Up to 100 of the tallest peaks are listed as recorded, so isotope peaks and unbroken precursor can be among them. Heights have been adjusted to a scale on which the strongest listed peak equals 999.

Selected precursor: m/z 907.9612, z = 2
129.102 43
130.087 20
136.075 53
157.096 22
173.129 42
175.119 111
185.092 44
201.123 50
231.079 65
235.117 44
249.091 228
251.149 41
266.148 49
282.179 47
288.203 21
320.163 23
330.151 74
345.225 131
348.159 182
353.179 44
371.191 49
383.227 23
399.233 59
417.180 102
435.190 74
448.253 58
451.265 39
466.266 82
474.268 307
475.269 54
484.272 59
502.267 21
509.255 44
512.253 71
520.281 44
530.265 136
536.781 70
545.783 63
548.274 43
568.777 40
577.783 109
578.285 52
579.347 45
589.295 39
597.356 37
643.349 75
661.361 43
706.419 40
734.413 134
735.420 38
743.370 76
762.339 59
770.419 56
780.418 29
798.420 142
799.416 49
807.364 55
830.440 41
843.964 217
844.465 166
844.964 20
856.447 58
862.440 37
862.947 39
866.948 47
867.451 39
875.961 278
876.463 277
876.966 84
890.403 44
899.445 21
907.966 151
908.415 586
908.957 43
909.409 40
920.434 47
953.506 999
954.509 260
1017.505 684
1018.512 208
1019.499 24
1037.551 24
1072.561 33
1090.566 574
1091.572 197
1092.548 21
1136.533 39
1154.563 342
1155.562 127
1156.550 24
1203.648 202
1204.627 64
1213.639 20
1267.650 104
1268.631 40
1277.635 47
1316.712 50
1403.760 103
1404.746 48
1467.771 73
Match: M[+15.9949]TVSLIHPIAM[+15.9949]DEGLR
Posterior probability: 99%
Competing matches: -
Mods: oxidation on M1 and oxidation on M11 | Molecular formula: C77H131N21O25S2 | Mass error: +0.7 ppm | Bonds covered: 12 of 15 | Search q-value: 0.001 | Measured neutral mass: 1813.908 Da | Order not shown by the fragments: M1-T2, P8-I9, A10-M11
Peak labels: 175.119 y1, 288.203 y2, 345.225 y3, 474.268 y4, 589.295 y5, 807.364 y7, 1017.505 y9, 509.255 y9++, 1154.563 y10, 577.783 y10++, 1267.650 y11, 1467.771 y13, 249.091 b2, 348.159 b3, 435.190 b4, 548.274 b5, 661.361 b6, 798.420 b7, 743.370 y7-CH4SO, 856.447 y8-CH4SO, 953.506 y9-CH4SO, 1090.566 y10-CH4SO, 545.783 y10-CH4SO++, 568.777 y10-H2O++, 1203.648 y11-CH4SO, 1403.760 y13-CH4SO, 185.092 b2-CH4SO, 231.079 b2-H2O, 330.151 b3-H2O, 371.191 b4-CH4SO, 417.180 b4-H2O, 530.265 b5-H2O, 643.349 b6-H2O, 320.163 a3, 520.281 a5, 770.419 a7, 875.961 parent-CH4SO++, 899.445 parent-NH3++, 907.966 parent++, 173.129 TV-CO internal, 201.123 TV internal, 235.117 HP internal, 251.149 IH internal, 282.179 PIA internal, 451.265 SLIH internal, 475.269 y4 isotope, 578.285 y10++ isotope, 876.463 parent-CH4SO++ isotope, 876.966 parent-CH4SO++ 2nd isotope, 954.509 y9-CH4SO isotope, 1018.512 y9 isotope, 1091.572 y10-CH4SO isotope, 1155.562 y10 isotope

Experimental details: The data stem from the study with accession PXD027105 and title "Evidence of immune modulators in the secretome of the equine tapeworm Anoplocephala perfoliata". Sample conditions: organism: Anoplocephala perfoliata; material: excretory-secretory products (culture supernatant of adult worms); medium: supplemented DMEM; time: 5 h in vitro maintenance. Proteins were subjected to digestion with trypsin. Mass spectrometer used: Q Exactive HF.